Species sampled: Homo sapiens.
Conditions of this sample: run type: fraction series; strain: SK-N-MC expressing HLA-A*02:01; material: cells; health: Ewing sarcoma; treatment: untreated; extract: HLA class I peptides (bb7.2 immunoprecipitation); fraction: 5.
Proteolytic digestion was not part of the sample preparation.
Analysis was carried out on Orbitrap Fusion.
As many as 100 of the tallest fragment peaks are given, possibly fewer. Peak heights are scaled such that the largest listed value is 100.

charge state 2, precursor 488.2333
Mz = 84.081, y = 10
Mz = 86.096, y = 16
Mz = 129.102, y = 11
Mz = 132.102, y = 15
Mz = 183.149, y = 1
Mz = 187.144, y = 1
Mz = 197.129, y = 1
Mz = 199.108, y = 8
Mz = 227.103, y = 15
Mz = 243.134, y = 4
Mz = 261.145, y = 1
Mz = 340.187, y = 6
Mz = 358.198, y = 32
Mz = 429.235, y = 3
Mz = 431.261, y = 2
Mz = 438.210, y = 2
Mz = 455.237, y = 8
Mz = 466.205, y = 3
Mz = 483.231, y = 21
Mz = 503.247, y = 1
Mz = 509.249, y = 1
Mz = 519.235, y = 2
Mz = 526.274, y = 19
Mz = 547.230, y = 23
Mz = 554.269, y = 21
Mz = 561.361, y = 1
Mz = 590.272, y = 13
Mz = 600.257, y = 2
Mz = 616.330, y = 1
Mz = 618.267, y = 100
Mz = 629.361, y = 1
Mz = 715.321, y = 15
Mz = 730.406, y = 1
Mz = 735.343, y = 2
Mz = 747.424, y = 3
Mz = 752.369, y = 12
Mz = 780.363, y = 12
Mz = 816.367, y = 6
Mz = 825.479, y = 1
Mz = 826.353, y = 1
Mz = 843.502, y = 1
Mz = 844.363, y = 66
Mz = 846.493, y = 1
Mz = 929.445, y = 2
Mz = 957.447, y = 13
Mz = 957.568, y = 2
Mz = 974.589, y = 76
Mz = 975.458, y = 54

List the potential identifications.
RM[+15.9949]GGEAPEL
Match confidence: 99%
Also possible: none

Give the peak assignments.
86.096: imm(L/I) | 132.102: y1 | 199.108: int(PE-CO) | 227.103: int(PE) | 243.134: y2-H2O | 261.145: y2 | 340.187: y3-H2O | 358.198: y3 | 429.235: y4 | 483.231: b5-CH4SO | 519.235: a5 | 547.230: b5 | 554.269: b6-CH4SO | 590.272: a6 | 600.257: b6-H2O | 618.267: b6 | 715.321: b7 | 780.363: b8-CH4SO | 816.367: a8 | 826.353: b8-H2O | 844.363: b8 | 975.458: precursor
Another precursor seems to contribute: KVADSKTLL/2 at m/z 487.80, with 561.361: y5 | 629.361: b6 | 730.406: b7 | 747.424: y7 | 846.493: y8